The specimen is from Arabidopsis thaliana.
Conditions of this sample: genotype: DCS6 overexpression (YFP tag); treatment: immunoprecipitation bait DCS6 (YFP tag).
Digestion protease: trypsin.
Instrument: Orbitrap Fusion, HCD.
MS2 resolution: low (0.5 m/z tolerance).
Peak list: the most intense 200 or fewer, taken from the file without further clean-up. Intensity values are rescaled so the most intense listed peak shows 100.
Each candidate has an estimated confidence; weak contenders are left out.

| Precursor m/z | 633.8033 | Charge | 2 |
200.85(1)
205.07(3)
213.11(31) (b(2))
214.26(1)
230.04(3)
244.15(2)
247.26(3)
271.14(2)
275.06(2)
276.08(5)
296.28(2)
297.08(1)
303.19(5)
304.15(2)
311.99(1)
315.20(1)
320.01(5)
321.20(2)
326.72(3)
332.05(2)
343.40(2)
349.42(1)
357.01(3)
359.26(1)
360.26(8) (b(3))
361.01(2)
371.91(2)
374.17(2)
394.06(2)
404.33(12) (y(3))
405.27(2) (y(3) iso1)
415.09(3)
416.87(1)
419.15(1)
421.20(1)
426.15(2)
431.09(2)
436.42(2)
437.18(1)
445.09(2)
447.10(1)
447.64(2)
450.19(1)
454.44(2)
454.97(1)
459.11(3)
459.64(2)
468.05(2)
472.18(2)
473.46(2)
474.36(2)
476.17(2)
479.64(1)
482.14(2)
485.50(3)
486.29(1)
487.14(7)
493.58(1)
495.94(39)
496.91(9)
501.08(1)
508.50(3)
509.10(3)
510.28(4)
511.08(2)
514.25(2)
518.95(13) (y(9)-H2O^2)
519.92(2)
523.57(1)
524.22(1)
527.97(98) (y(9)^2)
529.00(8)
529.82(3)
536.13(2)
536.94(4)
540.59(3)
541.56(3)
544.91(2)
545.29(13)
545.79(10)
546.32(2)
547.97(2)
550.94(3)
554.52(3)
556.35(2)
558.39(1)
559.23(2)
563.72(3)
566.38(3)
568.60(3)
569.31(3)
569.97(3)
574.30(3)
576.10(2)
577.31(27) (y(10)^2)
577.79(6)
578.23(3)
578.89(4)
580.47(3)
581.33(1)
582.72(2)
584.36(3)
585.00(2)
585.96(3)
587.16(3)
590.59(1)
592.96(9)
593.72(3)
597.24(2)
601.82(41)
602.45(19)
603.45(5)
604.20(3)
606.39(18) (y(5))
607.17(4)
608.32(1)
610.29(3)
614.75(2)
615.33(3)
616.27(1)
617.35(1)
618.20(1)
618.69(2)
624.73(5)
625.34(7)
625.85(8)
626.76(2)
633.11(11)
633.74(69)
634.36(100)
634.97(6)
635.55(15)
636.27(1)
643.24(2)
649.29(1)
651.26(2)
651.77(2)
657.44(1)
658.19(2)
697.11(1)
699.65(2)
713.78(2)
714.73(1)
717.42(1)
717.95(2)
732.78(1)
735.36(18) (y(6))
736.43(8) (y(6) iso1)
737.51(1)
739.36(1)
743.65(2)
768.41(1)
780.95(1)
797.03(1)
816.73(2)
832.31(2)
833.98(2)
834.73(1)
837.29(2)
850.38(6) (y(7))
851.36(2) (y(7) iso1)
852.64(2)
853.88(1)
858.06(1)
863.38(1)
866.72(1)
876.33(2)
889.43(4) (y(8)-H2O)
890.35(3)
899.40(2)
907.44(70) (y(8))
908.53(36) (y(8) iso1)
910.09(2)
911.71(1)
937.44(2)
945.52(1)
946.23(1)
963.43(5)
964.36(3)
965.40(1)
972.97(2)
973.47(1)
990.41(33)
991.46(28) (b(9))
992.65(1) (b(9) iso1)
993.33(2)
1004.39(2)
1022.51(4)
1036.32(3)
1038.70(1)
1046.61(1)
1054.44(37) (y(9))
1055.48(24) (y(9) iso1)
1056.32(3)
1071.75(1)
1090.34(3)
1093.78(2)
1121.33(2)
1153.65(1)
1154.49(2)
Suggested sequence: LVM(+15.99)GDESDKTR
Conf.: 99%
Runners-up: -
Mods: oxidation on M3
Elemental formula: C50H87N15O21S
Calculated mass: 1265.5922 Da
Precursor mass error: -0.1 ppm
Residues the ladder does not order: S7-D8, T10-R11